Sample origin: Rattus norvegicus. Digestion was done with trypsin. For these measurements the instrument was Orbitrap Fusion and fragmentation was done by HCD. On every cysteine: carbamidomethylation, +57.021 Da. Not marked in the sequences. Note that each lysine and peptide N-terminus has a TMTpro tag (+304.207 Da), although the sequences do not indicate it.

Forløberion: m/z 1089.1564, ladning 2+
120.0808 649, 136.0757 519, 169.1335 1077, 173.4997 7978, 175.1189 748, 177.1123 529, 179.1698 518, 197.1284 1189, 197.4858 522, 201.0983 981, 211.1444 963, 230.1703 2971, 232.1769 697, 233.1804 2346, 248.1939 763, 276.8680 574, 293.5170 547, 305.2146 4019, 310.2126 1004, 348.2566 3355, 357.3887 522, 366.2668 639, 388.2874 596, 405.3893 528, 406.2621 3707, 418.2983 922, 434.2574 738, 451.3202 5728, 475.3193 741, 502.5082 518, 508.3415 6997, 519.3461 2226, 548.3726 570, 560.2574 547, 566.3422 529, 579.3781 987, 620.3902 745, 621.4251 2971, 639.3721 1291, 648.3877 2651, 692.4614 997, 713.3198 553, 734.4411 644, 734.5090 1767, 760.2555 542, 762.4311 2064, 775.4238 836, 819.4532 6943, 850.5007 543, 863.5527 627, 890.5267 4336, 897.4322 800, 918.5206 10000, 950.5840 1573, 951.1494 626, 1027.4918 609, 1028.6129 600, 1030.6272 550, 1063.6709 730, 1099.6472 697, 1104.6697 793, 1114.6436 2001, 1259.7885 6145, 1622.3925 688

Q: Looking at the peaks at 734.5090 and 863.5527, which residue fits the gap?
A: The spacing of 129.0437 matches glutamate (E), whose residue mass is 129.0426.

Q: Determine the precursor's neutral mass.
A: 2176.298 Da, obtained as 2 × (m/z − 1.00728).

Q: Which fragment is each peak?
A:
int. VP-CO 169.1335
int. VP 197.1284
whole tag 305.2146
int. PVL 310.2126
b1 406.2621
y1 451.3202
y2 508.3415
b2 519.3461
a3 620.3902
y3 621.4251
int. PVLSEL 639.3721
b3 648.3877
a4 734.4411
y4 734.5090
b4 762.4311
b5 819.4532
y5 863.5527
a6 890.5267
b6 918.5206
y6 950.5840
y7 1063.6709
b8 1114.6436
y9 1259.7885

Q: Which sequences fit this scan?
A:
* TLENGVPVLSELLGK (0.99)

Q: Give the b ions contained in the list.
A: b1, b2, b3, b4, b5, b6 and b8.

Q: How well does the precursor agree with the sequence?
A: Expected m/z 1089.1555; deviation +0.8 ppm.

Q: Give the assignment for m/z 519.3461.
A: The peak at m/z 519.3461 comes from b2, that is, the first 2 residues (TL), charge 1+.

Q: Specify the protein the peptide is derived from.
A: Nestin (Nes, P21263), residues 594 to 608.